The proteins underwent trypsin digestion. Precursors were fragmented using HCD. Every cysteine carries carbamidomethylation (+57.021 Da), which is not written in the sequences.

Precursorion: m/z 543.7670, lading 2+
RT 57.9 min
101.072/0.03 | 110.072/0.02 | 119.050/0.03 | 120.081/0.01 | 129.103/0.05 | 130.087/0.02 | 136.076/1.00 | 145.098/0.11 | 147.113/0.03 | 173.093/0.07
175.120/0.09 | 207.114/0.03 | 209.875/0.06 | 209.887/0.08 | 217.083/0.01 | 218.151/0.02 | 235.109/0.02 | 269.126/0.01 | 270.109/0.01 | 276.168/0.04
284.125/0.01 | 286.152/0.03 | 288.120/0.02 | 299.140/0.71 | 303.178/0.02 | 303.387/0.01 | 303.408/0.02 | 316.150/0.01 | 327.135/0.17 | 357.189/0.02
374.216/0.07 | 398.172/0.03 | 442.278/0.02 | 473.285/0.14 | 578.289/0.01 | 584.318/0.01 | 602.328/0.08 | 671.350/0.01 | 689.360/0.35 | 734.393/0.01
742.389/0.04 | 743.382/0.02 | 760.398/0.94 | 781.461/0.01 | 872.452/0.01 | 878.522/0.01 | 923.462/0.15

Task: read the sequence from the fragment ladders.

For the precursor at m/z 543.7670 in charge state 2+, the neutral mass is 1085.519 Da.

From a start of water plus a proton (19.018), the y ions read from the C-terminal end:
y1 175.120: +156.102 = R
y2 303.178: +128.058 = Q
y3 374.216: +71.038 = A
y4 473.285: +99.069 = V
y5 602.328: +129.043 = E
y6 689.360: +87.032 = S
y7 760.398: +71.038 = A
y8 923.462: +163.064 = Y
Mass difference, last y ion to MH+: 163.06 = Y

b-ion series, N-terminus onward, starting at 1.007 (a proton):
b2 327.135: +326.128 = tentatively Y + Y
b3 398.172: +71.037 = A

The peptide matched here is YYASEVAQR; its mass is calculated as 1085.514 Da.

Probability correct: 99%
Labelled peaks: 175.12: y1; 303.18: y2; 374.22: y3; 473.29: y4; 602.33: y5; 689.36: y6; 760.40: y7; 923.46: y8; 327.14: b2; 398.17: b3; 286.15: y2-NH3; 357.19: y3-NH3; 584.32: y5-H2O; 671.35: y6-H2O; 742.39: y7-H2O; 299.14: a2; 207.11: int. YA-CO; 217.08: int. SE; 235.11: int. YA; 270.11: int. ASE-H2O; 288.12: int. ASE; 316.15: int. SEV; 101.07: imm(Q); 136.08: imm(Y)